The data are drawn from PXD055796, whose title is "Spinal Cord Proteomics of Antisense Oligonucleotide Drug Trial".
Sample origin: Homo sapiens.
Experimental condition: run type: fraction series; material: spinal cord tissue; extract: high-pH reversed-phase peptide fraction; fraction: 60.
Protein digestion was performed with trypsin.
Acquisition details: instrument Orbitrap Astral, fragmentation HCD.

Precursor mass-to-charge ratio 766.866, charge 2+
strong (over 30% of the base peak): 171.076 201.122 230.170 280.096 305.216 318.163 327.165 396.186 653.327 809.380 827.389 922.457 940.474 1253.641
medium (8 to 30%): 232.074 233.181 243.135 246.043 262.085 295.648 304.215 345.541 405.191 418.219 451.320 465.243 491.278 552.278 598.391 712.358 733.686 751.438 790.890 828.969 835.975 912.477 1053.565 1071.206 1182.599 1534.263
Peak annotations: 280.10: y2 +C(cam)T, 465.24: b1 +(tmtpro)-C(cam), 552.28: b2 +S, 653.33: b3 +T, 827.39: b5 +SS, 940.47: b6 +L, 1053.57: b7 +L, 1182.60: b8 +E, 1253.64: b9 +A, 262.09: y2-H2O, 809.38: b5-H2O, 922.46: b6-H2O, 912.48: a6, 305.22: tag ion
Suggested sequence: (tmtpro)-C(cam)STSSLLEAC(cam)T
Probability: 99%
Modified residues: a TMTpro tag on the N-terminus, carbamidomethylation on C1 and carbamidomethylation on C10
Elemental formula: C55[13C]7H106N14[15N]2O24S2
Calculated monoisotopic mass: 1531.7183 Da
Explained intensity: 40%
Backbone bonds with an ion: 8 of 10
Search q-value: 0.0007
Protein: Serotransferrin (TF, P02787)
Position in protein: 684-694
Neutral mass: 1531.717 Da
Specificity: one end was not made by the enzyme
Residues the ladder does not order: C10-T11